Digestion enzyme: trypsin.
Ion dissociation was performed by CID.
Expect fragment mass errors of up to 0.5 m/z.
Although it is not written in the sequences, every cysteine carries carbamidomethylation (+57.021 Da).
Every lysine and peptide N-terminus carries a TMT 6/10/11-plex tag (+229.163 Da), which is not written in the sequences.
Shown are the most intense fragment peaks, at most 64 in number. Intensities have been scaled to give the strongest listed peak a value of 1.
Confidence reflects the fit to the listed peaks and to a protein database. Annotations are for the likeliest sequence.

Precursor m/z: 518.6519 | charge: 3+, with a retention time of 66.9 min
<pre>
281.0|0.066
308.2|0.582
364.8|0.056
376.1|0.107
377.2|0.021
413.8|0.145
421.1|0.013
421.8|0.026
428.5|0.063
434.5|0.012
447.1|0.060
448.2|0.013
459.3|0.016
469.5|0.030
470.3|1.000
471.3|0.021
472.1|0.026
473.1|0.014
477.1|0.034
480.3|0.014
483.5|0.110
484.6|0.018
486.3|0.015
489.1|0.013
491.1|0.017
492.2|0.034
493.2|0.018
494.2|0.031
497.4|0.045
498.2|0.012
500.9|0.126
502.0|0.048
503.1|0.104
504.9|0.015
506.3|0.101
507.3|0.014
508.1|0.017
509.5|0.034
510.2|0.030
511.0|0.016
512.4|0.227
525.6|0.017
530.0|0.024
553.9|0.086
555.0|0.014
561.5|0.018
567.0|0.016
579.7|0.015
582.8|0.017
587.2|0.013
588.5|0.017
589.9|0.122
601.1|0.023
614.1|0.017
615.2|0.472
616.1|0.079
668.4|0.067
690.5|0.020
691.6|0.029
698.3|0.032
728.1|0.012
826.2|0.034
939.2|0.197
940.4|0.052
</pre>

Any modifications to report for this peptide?
No, nothing to report.

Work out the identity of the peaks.
m/z 376.1: y1
m/z 447.1: y2
m/z 615.2: y4
m/z 308.2: y4++
m/z 364.8: y5++
m/z 428.5: y6++
m/z 477.1: y7++
m/z 601.1: b4
m/z 698.3: b5
m/z 826.2: b6
m/z 413.8: b6++
m/z 939.2: b7
m/z 470.3: b7++
m/z 589.9: b10++
m/z 512.4: precursor-H2O+++
m/z 377.2: y1 M+1
m/z 448.2: y2 M+1
m/z 616.1: y4 M+1
m/z 940.4: b7 M+1

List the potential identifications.
VTGNPQLPAAK
Estimated probability: 99%

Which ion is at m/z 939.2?
m/z 939.2, ion b7, the first 7 residues (VTGNPQL), charge 1+.

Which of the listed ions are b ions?
b4, b5, b6, b7 and b10.